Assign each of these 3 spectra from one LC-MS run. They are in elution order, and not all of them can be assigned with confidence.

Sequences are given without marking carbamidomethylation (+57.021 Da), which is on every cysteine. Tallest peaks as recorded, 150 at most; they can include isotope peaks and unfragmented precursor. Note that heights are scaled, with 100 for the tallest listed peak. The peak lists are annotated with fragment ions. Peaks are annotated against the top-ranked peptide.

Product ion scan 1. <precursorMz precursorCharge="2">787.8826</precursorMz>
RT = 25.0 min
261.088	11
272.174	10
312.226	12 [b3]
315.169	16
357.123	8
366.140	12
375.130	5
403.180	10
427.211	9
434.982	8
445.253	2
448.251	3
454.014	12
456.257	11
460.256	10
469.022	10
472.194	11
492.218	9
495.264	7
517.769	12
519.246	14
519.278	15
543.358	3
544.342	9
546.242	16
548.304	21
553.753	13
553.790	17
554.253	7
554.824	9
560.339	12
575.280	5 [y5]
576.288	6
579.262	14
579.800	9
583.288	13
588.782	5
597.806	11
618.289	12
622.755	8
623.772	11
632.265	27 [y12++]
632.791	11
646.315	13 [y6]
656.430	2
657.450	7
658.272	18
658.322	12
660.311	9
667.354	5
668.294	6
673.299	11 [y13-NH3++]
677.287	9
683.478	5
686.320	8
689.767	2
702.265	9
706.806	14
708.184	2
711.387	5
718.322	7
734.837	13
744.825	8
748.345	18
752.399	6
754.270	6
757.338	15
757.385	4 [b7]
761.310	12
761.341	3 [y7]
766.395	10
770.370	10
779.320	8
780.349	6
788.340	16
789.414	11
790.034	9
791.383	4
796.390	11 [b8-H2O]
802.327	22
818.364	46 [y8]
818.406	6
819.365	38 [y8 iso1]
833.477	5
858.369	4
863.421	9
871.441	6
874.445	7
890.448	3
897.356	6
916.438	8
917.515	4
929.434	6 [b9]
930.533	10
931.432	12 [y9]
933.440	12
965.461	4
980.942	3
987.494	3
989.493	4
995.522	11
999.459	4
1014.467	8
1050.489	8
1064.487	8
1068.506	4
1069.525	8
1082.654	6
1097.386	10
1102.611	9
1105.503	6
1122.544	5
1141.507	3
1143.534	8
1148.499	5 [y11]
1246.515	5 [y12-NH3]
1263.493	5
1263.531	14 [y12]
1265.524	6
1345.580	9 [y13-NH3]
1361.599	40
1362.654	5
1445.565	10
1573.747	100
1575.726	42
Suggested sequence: IVVN[+0.9840]CGIGDAAQNDK - 70%

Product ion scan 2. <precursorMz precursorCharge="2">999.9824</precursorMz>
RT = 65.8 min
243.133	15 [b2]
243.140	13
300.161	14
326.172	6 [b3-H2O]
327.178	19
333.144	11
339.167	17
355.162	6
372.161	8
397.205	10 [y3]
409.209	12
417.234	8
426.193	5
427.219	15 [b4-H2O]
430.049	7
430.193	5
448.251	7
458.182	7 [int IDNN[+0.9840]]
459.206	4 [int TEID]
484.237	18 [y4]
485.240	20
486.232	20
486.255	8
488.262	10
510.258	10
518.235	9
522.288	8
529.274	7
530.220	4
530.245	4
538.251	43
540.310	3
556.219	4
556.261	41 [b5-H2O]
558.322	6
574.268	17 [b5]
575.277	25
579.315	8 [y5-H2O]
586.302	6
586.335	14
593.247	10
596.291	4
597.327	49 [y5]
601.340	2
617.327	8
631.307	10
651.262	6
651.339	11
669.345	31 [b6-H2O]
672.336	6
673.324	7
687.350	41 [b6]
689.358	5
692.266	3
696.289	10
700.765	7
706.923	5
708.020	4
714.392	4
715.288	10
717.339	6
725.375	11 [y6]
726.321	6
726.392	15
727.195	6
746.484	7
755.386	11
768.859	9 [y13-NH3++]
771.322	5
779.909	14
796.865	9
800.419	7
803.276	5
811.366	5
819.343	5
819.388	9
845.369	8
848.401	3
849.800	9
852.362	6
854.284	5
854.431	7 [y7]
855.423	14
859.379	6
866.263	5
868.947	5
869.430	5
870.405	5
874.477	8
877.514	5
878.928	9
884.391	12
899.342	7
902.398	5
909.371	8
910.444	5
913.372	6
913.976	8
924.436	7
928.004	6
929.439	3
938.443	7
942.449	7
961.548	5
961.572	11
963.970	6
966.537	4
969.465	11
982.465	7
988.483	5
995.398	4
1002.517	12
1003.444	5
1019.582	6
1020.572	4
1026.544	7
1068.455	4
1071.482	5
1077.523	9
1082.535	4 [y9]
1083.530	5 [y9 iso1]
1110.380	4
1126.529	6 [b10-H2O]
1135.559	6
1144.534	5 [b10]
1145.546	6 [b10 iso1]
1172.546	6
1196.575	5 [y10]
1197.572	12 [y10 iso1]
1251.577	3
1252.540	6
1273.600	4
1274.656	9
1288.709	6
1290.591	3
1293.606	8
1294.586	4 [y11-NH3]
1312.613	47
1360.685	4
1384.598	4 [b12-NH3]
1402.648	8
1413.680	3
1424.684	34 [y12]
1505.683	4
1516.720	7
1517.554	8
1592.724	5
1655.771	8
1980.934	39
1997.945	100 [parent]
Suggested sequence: ELTTEIDNN[+0.9840]IEQISSYK picked at isotope +1 - 35%; ELTTEIDN[+0.9840]N[+0.9840]IEQISSYK - 20%; ELTTEIDN[+0.9840]NIEQ[+0.9840]ISSYK - 20%; ELTTEIDNN[+0.9840]IEQ[+0.9840]ISSYK - 10%

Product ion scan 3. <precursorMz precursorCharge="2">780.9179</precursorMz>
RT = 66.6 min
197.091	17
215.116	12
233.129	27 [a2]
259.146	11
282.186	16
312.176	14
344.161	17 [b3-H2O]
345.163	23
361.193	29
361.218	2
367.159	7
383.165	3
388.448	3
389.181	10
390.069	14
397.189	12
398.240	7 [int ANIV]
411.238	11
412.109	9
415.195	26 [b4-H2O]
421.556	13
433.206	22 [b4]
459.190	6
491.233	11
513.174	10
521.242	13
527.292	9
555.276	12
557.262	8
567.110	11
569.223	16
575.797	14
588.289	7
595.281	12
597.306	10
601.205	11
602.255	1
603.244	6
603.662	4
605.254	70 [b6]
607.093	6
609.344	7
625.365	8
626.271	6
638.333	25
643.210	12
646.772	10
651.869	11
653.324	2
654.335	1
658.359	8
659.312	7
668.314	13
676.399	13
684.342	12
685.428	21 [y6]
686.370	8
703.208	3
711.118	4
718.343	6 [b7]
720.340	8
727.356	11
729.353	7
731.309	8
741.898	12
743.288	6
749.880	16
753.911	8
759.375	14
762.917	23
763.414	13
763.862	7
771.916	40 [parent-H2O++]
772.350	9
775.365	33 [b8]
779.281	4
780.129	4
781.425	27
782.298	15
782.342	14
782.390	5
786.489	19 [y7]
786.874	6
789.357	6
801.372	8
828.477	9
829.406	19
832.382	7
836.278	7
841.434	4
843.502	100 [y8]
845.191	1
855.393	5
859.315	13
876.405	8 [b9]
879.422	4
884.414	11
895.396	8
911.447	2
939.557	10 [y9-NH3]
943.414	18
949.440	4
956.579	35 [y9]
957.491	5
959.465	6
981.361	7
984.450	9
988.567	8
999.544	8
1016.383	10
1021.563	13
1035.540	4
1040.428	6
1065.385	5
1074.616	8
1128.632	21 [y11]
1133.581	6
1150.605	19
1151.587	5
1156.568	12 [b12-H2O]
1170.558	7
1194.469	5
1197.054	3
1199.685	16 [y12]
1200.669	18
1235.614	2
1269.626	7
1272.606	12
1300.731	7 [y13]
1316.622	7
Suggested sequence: [+26.0157]-FSTAGDIGTANIVLR - 85%

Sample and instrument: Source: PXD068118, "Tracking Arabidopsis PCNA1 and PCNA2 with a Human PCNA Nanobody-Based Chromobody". Source organism: Arabidopsis thaliana. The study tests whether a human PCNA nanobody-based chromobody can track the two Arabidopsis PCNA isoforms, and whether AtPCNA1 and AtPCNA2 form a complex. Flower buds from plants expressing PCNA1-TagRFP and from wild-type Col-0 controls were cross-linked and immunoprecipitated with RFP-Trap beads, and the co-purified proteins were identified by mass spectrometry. Experimental condition: material: flower buds; genotype: pPCNA1-PCNA1-TagRFP expressing; treatment: pull-down with RFP-Trap; extract: formaldehyde cross-linked RFP-Trap immunoprecipitate. The proteins were cleaved with trypsin. Instrument of acquisition: timsTOF Pro 2.